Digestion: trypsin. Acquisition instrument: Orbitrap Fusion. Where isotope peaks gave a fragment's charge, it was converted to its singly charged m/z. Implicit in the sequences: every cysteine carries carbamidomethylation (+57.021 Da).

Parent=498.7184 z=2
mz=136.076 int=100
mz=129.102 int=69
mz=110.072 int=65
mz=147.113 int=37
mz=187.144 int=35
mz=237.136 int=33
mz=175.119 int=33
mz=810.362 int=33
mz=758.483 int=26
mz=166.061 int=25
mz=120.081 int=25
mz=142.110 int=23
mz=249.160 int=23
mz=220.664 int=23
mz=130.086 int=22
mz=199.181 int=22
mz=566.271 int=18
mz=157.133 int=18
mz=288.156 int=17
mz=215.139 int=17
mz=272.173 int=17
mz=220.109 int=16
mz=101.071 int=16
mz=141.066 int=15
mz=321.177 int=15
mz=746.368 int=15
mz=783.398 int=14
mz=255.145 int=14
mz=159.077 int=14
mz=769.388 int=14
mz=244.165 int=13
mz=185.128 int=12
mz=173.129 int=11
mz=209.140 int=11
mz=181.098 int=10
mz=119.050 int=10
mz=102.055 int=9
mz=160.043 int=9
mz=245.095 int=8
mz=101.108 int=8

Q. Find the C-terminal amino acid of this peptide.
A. R, that is, arginine.

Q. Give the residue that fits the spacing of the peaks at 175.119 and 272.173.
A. The observed gap, 97.054, agrees with the residue mass of proline (P), 97.053.

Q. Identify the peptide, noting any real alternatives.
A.
1) GEPM(ox)MYPR (confidence 0.90)
2) GEPMM(ox)YPR (confidence 0.05)

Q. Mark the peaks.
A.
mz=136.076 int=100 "imm(Y)"
mz=129.102 int=69 "?"
mz=110.072 int=65 "?"
mz=147.113 int=37 "?"
mz=187.144 int=35 "?"
mz=237.136 int=33 "?"
mz=175.119 int=33 "y1"
mz=810.362 int=33 "y6"
mz=758.483 int=26 "?"
mz=166.061 int=25 "?"
mz=120.081 int=25 "?"
mz=142.110 int=23 "?"
mz=249.160 int=23 "?"
mz=220.664 int=23 "?"
mz=130.086 int=22 "?"
mz=199.181 int=22 "?"
mz=566.271 int=18 "y4"
mz=157.133 int=18 "?"
mz=288.156 int=17 "?"
mz=215.139 int=17 "?"
mz=272.173 int=17 "y2"
mz=220.109 int=16 "?"
mz=101.071 int=16 "?"
mz=141.066 int=15 "?"
mz=321.177 int=15 "?"
mz=746.368 int=15 "y6-CH4SO"
mz=783.398 int=14 "?"
mz=255.145 int=14 "y2-NH3"
mz=159.077 int=14 "a2"
mz=769.388 int=14 "?"
mz=244.165 int=13 "?"
mz=185.128 int=12 "?"
mz=173.129 int=11 "?"
mz=209.140 int=11 "?"
mz=181.098 int=10 "?"
mz=119.050 int=10 "?"
mz=102.055 int=9 "imm(E)"
mz=160.043 int=9 "?"
mz=245.095 int=8 "?"
mz=101.108 int=8 "?"

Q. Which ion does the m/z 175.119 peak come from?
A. It is y1 at m/z 175.119: the last residue (R), charge 1+.